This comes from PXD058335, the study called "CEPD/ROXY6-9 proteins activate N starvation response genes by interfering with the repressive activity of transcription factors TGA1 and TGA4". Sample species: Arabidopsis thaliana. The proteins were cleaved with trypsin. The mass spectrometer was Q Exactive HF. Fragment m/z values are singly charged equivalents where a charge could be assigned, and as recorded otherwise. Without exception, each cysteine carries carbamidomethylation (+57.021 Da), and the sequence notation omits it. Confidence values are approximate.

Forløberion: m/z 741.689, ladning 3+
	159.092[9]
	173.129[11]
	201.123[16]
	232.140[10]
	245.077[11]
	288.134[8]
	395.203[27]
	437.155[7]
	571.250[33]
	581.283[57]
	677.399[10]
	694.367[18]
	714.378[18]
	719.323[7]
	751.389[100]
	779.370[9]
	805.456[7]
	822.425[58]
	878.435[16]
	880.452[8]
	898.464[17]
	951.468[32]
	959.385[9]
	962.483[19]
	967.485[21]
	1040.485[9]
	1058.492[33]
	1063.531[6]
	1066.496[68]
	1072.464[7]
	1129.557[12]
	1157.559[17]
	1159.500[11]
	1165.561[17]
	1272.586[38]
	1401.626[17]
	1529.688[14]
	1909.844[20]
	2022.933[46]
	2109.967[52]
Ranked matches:
1) LSIERDPSCVDEAGLWYGR - confident, 99%
Calculated mass: 2222.0426 Da; Matched intensity: 80%; Bonds covered: 14 of 18; Measured neutral mass: 2222.045 Da
Interpreted peaks:
- y2, 232.14
- y3, 395.20
- y4, 581.28
- y5, 694.37
- y6, 751.39
- y7, 822.43
- y8, 951.47
- y9, 1066.50
- y10, 1165.56
- y16, 1909.84
- y17, 2022.93
- y18, 2109.97
- b2, 201.12
- b6, 714.38
- b8, 898.46
- b9, 1058.49
- b10, 1157.56
- b11, 1272.59
- b12, 1401.63
- b14, 1529.69
- b8-H2O, 880.45
- b9-H2O, 1040.49
- a2, 173.13
- int. DE, 245.08
- immonium W, 159.09